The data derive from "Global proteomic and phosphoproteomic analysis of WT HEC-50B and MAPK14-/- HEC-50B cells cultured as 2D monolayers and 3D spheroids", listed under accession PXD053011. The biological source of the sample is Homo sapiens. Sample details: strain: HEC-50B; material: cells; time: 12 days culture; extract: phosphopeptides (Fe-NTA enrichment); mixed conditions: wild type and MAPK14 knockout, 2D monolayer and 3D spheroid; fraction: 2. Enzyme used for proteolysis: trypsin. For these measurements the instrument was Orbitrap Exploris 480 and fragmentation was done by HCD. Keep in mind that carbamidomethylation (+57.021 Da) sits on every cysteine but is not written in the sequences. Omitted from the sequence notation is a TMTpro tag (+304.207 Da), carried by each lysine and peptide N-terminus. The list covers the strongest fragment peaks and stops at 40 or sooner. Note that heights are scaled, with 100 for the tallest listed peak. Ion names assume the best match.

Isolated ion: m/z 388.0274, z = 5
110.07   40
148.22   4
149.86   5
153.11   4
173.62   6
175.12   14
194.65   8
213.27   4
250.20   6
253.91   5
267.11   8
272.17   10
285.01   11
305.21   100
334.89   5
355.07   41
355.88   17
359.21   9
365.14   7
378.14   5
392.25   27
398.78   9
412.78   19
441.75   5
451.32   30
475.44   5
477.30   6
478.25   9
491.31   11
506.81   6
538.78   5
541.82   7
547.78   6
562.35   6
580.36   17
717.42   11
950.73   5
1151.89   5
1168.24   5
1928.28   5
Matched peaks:
mz,ion
451.32,y1 +K
580.36,y2 +E
717.42,y3 +H
359.21,y3++
392.25,b1 +S
412.78,b2++ +K
477.30,b3++ +E
541.82,b4++ +E
562.35,y2-H2O
547.78,y6-H2O++
110.07,H immonium
305.21,whole tag
Leading candidate: SKEEHHEK
Reliability: 0.99
Other contenders: -
PTMs: only the fixed ones
Calculated mass: 1935.0996 Da
Precursor mass error: +0.5 ppm
Protein match: Small ribosomal subunit protein bS1m (MRPS28, Q9Y2Q9)
Residues: 180-187